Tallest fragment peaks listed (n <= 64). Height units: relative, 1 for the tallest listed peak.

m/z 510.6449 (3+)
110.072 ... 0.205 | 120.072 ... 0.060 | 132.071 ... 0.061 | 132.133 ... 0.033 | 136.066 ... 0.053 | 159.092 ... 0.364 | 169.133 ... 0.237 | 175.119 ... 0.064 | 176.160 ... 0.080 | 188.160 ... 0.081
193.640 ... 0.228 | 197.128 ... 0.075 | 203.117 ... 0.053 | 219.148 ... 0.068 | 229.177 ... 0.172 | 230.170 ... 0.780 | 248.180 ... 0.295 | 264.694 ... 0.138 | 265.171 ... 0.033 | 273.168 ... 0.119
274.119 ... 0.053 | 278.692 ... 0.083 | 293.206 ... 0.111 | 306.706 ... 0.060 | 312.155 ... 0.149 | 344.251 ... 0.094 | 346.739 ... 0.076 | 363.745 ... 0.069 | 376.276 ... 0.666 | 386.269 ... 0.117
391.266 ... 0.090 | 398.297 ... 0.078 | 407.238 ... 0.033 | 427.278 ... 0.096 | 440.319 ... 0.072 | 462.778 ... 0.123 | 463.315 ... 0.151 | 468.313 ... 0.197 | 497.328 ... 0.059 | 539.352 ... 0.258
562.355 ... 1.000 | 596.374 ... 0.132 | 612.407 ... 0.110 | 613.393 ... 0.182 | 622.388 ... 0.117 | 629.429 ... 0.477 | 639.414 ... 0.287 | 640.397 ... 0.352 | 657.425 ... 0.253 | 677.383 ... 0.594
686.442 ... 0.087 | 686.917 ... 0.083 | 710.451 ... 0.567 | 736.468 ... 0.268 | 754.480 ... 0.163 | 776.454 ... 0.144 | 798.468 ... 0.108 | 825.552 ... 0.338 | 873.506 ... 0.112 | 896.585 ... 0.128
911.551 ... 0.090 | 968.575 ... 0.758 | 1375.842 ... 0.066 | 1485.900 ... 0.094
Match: (tmt)-RVATPVDWK(tmt)
Match probability: 0.99
Mods: a TMT 6/10/11-plex tag on the N-terminus and a TMT 6/10/11-plex tag on K9 | Elemental formula: C65[13C]8H118N16[15N]2O17 | Calculated mass: 1528.9131 Da | Error: -0.2 ppm | Share of listed intensity explained: 63% | Protein: Peroxiredoxin-6 (PRDX6, P30041) | Position in protein: 174-182
Matched peaks:
| m/z | ion |
|---|---|
| 159.092 | imm(W) |
| 169.133 | int PV-CO |
| 193.640 | b1++ |
| 197.128 | int PV |
| 230.170 | cleaved tag |
| 273.168 | y2-NH3++ |
| 278.692 | b3++ |
| 312.155 | int PVD |
| 376.276 | y1 |
| 386.269 | b1 |
| 427.278 | b6++ |
| 468.313 | b2-NH3 |
| 539.352 | b3-NH3 |
| 562.355 | y2 |
| 629.429 | a4 |
| 639.414 | b4-H2O |
| 640.397 | b4-NH3 |
| 657.425 | b4 |
| 677.383 | y3 |
| 736.468 | b5-H2O |
| 754.480 | b5 |
| 776.454 | y4 |
| 873.506 | y5 |
| 968.575 | b7 |

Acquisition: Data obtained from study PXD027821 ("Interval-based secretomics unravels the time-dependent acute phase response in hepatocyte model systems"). Source organism: Homo sapiens. Experimental condition: material: secretome (cell culture supernatant). Proteins were proteolysed with trypsin. MS used: Q Exactive.